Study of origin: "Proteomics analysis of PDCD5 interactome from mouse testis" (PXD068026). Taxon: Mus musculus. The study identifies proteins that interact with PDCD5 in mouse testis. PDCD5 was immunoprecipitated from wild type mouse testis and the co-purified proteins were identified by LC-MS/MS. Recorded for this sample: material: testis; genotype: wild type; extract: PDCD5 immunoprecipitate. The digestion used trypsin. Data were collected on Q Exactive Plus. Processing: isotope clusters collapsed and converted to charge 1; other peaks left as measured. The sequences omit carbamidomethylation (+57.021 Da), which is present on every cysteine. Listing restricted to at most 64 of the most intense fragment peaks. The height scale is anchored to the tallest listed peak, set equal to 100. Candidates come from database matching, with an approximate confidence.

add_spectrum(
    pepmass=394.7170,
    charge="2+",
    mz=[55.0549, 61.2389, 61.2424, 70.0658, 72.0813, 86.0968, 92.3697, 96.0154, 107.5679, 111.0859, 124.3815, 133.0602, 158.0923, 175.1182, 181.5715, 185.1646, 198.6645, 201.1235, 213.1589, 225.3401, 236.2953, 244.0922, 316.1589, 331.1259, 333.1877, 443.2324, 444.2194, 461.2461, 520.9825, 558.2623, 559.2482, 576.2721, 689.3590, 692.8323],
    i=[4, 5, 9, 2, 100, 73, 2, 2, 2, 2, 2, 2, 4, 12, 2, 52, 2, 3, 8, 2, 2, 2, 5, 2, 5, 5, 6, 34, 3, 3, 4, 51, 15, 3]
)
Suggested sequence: VLDQSAR, probability 99%
Modifications: none; Formula: C32H57N11O12; Calculated monoisotopic mass: 787.4188 Da; Precursor mass error: +0.8 ppm; Matched intensity: 89%; From protein: Programmed cell death protein 5 (Pdcd5, P56812); Residues: 47-53; Observed mass: 787.419 Da; Residues the ladder does not order: S5-A6
Identified fragments:
- y1, 175.1182
- y3, 333.1877
- y4, 461.2461
- y5, 576.2721
- y6, 689.3590
- b2, 213.1589
- y1-NH3, 158.0923
- y3-NH3, 316.1589
- y4-H2O, 443.2324
- y4-NH3, 444.2194
- y5-H2O, 558.2623
- y5-NH3, 559.2482
- a2, 185.1646
- internal DQ, 244.0922
- internal DQS, 331.1259
- Imm-V, 72.0813
- Imm-L/I, 86.0968